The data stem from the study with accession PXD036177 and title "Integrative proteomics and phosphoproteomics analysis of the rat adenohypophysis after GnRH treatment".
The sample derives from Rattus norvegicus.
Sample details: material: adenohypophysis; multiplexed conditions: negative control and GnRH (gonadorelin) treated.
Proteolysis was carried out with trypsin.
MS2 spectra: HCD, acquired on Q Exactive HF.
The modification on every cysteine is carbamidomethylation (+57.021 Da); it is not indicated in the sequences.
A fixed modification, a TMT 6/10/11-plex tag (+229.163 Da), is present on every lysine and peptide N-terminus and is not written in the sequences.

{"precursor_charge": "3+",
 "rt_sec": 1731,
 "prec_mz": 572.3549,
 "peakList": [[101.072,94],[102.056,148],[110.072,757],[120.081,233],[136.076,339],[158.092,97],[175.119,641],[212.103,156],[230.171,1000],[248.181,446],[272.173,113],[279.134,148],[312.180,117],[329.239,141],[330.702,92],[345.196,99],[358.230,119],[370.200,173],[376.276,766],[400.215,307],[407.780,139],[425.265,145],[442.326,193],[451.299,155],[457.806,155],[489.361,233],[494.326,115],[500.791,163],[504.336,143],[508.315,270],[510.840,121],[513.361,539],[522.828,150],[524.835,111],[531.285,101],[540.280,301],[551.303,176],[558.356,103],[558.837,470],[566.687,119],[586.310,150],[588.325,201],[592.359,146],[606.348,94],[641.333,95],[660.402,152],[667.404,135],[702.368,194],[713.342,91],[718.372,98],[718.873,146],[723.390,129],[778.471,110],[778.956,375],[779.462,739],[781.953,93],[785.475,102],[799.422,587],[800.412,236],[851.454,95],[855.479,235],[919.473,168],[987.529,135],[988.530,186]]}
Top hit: KVQSFYQK
Match confidence: 90%
Molecular formula: C72[13C]12H134N15[15N]3O19
Share of listed intensity explained: 22%
Bonds covered: 5 of 7
From protein: CST complex subunit STN1 (Stn1, Q6AYD2)
Species: Rattus norvegicus
Observed mass: 1714.043 Da
Fragment assignments:
101.072	immonium Q
120.081	immonium F
136.076	immonium Y
230.171	intact tag
376.276	y1+
407.780	b3++
451.299	b4++
504.336	y2+
524.835	b5++
566.687	precursor-NH3+++
667.404	y3+
Further peaks fit a co-eluting peptide: VLAM(+15.99)SGDPNYLHR, charge 3, m/z 573.30; its peaks: y1+ 175.119, y2+ 312.180, y3+ 425.265, b2+ 442.326, b3+ 513.361, y4+ 588.325, b4+ 660.402, y5+ 702.368, y6+ 799.422, b7+ 919.473